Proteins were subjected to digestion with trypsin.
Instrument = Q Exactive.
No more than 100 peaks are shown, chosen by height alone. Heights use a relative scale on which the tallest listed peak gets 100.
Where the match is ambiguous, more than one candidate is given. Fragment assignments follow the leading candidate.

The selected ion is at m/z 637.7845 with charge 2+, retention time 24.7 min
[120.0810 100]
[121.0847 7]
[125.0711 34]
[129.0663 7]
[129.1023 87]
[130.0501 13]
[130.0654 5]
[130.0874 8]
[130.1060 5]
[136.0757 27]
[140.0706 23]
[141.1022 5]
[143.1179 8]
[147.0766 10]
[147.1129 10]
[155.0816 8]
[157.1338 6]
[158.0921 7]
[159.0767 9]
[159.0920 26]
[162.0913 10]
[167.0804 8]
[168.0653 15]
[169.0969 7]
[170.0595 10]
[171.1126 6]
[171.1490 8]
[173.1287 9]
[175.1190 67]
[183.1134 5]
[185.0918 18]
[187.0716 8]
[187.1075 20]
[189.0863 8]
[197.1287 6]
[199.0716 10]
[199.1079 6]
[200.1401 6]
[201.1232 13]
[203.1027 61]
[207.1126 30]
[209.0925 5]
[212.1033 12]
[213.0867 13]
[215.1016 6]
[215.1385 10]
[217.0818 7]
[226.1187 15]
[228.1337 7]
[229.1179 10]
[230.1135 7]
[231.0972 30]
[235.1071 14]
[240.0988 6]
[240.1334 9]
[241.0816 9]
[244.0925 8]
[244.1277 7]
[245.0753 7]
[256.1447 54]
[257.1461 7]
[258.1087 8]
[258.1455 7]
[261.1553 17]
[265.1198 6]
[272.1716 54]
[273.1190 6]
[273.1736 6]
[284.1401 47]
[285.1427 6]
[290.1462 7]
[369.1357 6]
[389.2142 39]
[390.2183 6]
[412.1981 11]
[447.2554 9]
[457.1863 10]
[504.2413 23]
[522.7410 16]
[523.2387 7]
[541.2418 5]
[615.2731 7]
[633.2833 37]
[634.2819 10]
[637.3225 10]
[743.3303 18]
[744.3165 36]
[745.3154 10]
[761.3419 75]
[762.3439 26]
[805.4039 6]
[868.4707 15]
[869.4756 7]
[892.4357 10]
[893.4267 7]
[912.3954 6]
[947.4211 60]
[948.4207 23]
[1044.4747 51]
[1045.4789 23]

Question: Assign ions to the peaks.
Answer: y1-NH3 158.0921, W immonium 159.0920, y1 175.1190, a2 203.1027, b2-H2O 213.0867, b2 231.0972, y2-NH3 273.1190, y2 290.1462, y3 389.2142, y3 M+1 390.2183, PWQ internal 412.1981, y4 504.2413, y8^2 522.7410, y8^2 M+1 523.2387, EPWQ internal 541.2418, y5-H2O 615.2731, y5 633.2833, y5 M+1 634.2819, y6-H2O 743.3303, y6-NH3 744.3165, y6-NH3 M+1 745.3154, y6 761.3419, y6 M+1 762.3439, y7 947.4211, y7 M+1 948.4207, y8 1044.4747, y8 M+1 1045.4789

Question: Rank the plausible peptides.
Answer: TEPWQEDVDR (confidence 0.99)

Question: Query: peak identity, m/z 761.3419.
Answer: m/z 761.3419 is due to y6, that is, the last 6 residues (QEDVDR), charge 1+.